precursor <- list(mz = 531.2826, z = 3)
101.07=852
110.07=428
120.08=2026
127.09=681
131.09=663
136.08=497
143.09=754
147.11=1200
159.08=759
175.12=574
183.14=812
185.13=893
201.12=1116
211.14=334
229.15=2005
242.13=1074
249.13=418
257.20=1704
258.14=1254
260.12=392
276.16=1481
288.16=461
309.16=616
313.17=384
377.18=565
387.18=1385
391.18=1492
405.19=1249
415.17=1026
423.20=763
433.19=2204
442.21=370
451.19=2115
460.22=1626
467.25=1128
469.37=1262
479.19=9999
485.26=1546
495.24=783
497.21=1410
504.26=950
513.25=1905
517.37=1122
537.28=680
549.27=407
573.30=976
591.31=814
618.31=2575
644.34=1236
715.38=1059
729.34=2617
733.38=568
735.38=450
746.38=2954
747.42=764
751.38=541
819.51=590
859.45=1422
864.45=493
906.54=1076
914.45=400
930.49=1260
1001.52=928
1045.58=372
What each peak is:
746.38: y6
729.34: y6-NH3
618.31: y5
120.08: immonium F
460.22: b5-H2O
391.18: y3
276.16: y2
859.45: y7
930.49: y8
258.14: y2-H2O
644.34: b7-H2O
147.11: y1
715.38: b8-H2O
573.30: b6-H2O
504.26: y4
1001.52: y9
101.07: immonium Q
591.31: b6
159.08: b2
733.38: b8
377.18: int GTFA
260.12: b3
Possible sequences:
1) TGTFAIAALQNIDEK | 99%
Calculated monoisotopic mass: 1590.8253 Da; Bonds covered: 11 of 14; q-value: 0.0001; Precursor neutral mass: 1590.826 Da; Order taken from the database: T1-G2, F4-I6

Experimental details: Digestion: trypsin.